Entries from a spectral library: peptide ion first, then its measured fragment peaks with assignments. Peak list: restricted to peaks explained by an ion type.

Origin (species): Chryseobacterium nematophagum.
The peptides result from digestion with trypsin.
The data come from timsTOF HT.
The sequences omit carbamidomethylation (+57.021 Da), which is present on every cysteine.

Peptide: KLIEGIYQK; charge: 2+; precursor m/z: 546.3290
mz[413.239]=225 <internal LIEG>; mz[438.236]=351 <y(3)>
mz[608.342]=466 <y(5)>; mz[626.428]=188 <a(6)>
mz[654.421]=311 <b(6)>; mz[719.370]=151 <y(6)-H2O>
mz[737.384]=458 <y(6)>; mz[850.467]=999 <y(7)>
mz[963.551]=551 <y(8)>
Probability correct: 99%

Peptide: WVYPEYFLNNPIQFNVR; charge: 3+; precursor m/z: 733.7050
mz[286.159]=142 <b(2)>; mz[388.228]=404 <y(3)>
mz[437.249]=277 <y(7)^2>; mz[449.215]=223 <b(3)>
mz[494.272]=194 <y(8)^2>; mz[535.297]=341 <y(4)>
mz[650.320]=118 <internal PEYFL>; mz[663.360]=999 <y(5)>
mz[672.863]=146 <y(11)-NH3^2>; mz[675.313]=155 <b(5)>
mz[776.434]=333 <y(6)>; mz[867.429]=160 <y(14)-NH3^2>
mz[873.488]=460 <y(7)>; mz[957.471]=152 <y(15)^2>
mz[985.442]=365 <b(7)>; mz[1101.580]=111 <y(9)>
mz[1895.942]=298 <y(15)-H2O>; mz[1896.922]=599 <y(15)-NH3>
Probability correct: 99%

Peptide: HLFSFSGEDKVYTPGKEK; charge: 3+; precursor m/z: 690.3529
mz[380.209]=91 <b(3)-H2O>; mz[467.244]=91 <b(4)-H2O>
mz[558.327]=238 <y(5)>; mz[582.821]=141 <y(10)^2>
mz[615.300]=104 <b(11)-H2O^2>; mz[632.318]=90 <b(5)>
mz[659.377]=317 <y(6)>; mz[684.350]=182 <precursor-H2O^3>
mz[776.376]=90 <b(7)>; mz[804.427]=119 <y(7)-H2O>
mz[822.436]=469 <y(7)>; mz[905.419]=278 <b(8)>
mz[921.508]=290 <y(8)>; mz[1020.441]=300 <b(9)>
mz[1148.541]=95 <b(10)>; mz[1247.610]=417 <b(11)>
mz[1410.674]=102 <b(12)>; mz[1584.793]=154 <y(14)>
mz[1671.830]=383 <y(15)>; mz[1818.893]=999 <y(16)>
mz[1922.931]=97 <b(17)>; mz[1931.975]=254 <y(17)>
Probability correct: 99%

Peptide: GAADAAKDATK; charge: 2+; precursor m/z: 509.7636
mz[258.109]=36 <internal AAD>; mz[315.130]=74 <b(4)>
mz[319.198]=73 <y(3)>; mz[358.173]=34 <a(5)>
mz[386.169]=70 <b(5)>; mz[386.203]=58 <internal DAAK>
mz[416.215]=43 <y(4)-H2O>; mz[434.226]=183 <y(4)>
mz[457.203]=42 <b(6)>; mz[544.309]=43 <y(5)-H2O>
mz[562.320]=310 <y(5)>; mz[615.348]=76 <y(6)-H2O>
mz[633.357]=619 <y(6)>; mz[686.383]=63 <y(7)-H2O>
mz[700.328]=137 <b(8)>; mz[704.394]=786 <y(7)>
mz[771.363]=94 <b(9)>; mz[801.409]=118 <y(8)-H2O>
mz[819.422]=999 <y(8)>; mz[854.398]=31 <b(10)-H2O>
mz[872.411]=53 <b(10)>; mz[872.445]=102 <y(9)-H2O>
mz[890.460]=921 <y(9)>; mz[961.497]=139 <y(10)>
mz[1018.521]=759 <precursor>
Probability correct: 99%